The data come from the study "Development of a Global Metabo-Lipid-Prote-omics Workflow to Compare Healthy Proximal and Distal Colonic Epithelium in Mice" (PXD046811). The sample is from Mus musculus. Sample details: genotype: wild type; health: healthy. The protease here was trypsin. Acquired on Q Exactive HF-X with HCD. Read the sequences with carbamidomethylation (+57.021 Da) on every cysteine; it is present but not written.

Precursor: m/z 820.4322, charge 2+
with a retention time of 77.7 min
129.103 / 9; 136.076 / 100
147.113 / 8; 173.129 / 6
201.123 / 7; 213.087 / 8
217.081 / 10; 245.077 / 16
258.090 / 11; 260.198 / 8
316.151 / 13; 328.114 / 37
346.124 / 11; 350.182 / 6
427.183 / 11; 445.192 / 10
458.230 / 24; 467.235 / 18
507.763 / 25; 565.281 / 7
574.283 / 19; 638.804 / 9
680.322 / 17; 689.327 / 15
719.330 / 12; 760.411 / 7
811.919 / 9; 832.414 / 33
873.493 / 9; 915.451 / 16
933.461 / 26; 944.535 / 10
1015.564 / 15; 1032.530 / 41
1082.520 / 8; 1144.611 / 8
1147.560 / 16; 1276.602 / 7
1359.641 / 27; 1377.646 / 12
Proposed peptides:
* (-17.03)-QKQQEAALELEELK (prob. 90%)
Mods: cyclisation to pyroglutamate on the N-terminus; Matched intensity: 14%; Backbone bonds with an ion: 7 of 13; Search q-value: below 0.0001; Measured neutral mass: 1638.850 Da; Residues the ladder does not order: Q1-Q4, E9-E12
Fragment ions: 1015.564 is y9 | 944.535 is y8 | 873.493 is y7 | 129.103 is y1-H2O | 811.919 is prec-NH3++ | 147.113 is y1 | 1144.611 is y10 | 260.198 is y2 | 760.411 is y6 | 350.182 is b3-H2O